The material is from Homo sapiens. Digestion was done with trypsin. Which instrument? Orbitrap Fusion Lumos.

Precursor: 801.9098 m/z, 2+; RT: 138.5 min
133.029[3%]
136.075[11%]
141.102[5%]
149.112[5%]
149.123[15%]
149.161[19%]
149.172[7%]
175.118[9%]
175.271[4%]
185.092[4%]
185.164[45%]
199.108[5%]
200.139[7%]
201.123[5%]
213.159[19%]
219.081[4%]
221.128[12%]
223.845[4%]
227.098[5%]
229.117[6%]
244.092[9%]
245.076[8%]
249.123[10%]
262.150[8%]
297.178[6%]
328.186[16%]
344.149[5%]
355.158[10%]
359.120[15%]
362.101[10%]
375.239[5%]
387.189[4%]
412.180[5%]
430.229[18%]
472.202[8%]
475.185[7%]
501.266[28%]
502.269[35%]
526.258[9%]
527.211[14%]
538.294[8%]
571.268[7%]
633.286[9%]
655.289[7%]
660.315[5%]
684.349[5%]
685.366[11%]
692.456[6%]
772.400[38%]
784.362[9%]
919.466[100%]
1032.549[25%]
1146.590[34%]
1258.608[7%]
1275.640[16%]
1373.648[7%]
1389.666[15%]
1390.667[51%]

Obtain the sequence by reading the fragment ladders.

Precursor: m/z 801.9098; charge: 2+; neutral mass: 1601.805 Da.

y series, reading in from the C-terminus, initial value water plus a proton (19.018):
y1 175.118: +156.100 = R
y2 262.150: +87.032 = S
y3 375.239: +113.089 = L/I
y4 538.294: +163.055 = Y
y5 685.366: +147.072 = F
y6 772.400: +87.034 = S
y7 919.466: +147.066 = F
y8 1032.549: +113.083 = L/I
y9 1146.590: +114.041 = N
y10 1275.640: +129.050 = a gap consistent with E
y11 1390.667: +115.027 = D
Gap between the last y ion and the whole peptide (MH+): 212.15 = perhaps L/I + V (order unknown)

The b ladder begins at 1.007 (a proton) and is read from the N-terminus:
b2 213.159: +212.152 = perhaps L/I + V (order unknown)
b3 328.186: +115.027 = D
b5 571.268: +243.082 = perhaps D + Q, or E + N, or G + W (order unknown)
b6 684.349: +113.081 = L/I

Result: [212.152 Da]D[129.050 Da]NLFSFYLSR, incomplete where a mass is shown. Each L may be isoleucine.

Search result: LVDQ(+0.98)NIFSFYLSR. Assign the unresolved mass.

- LV: calculated 212.152, observed 212.152
- Q(+0.98): calculated 129.043, observed 129.050
Peptide mass: 1601.809 Da (calculated).

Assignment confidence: probable
Other contenders: LVDQN(+0.98)IFSFYLSR, outside chance
Ions assigned, taking the likeliest candidate: immonium Y 136.075, y1 175.118, a2 185.164, internal LS 201.123, b2 213.159, internal Q(+0.98)N 244.092, internal DQ(+0.98) 245.076, y2 262.150, b3 328.186, internal DQ(+0.98)N 359.120, y3 375.239, internal DQ(+0.98)NI 472.202, y4 538.294, b5 571.268, b6 684.349, y5 685.366, y6 772.400, y7 919.466, y8 1032.549, y9 1146.590, y10-17 1258.608, y10 1275.640, y11-17 1373.648, y11 1390.667